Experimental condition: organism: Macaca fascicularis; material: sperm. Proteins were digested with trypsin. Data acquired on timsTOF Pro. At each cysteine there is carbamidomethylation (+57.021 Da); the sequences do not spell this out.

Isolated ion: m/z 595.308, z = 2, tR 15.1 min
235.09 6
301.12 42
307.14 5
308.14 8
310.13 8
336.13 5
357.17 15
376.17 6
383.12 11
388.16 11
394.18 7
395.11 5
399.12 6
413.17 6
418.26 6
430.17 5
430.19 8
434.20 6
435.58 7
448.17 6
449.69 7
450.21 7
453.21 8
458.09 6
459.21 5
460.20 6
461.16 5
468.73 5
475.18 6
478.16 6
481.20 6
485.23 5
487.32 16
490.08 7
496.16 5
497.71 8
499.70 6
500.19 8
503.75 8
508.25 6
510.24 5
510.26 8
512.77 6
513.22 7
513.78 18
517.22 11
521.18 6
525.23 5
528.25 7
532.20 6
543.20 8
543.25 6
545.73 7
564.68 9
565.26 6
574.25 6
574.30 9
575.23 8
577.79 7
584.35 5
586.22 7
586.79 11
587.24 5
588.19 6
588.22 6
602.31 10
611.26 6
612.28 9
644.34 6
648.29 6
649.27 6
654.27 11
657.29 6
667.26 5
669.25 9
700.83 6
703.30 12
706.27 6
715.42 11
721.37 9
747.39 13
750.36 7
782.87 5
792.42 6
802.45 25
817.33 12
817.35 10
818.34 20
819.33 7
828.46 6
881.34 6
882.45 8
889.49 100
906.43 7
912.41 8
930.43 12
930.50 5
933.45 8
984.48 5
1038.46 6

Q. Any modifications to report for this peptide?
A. No.

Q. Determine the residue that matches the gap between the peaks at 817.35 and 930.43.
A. The match is leucine or isoleucine (L/I): gap 113.08, residue mass 113.08.

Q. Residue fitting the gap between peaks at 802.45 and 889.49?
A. Observed difference: 87.04. Matching residue: serine (S). Residue mass: 87.03.

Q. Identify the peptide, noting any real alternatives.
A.
* YHSSVENILK (very strong)

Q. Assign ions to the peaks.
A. b2 301.12; internal-ENI 357.17; b3 388.16; internal-SVEN 430.19; b4 475.18; y4 487.32; y9++ 513.78; b5 574.25; precursor-NH3++ 586.79; b6 703.30; y6 715.42; y7 802.45; b7 817.35; y8 889.49; b8-H2O 912.41; b8 930.43

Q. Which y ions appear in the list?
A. y4, y6, y7, y8 and y9.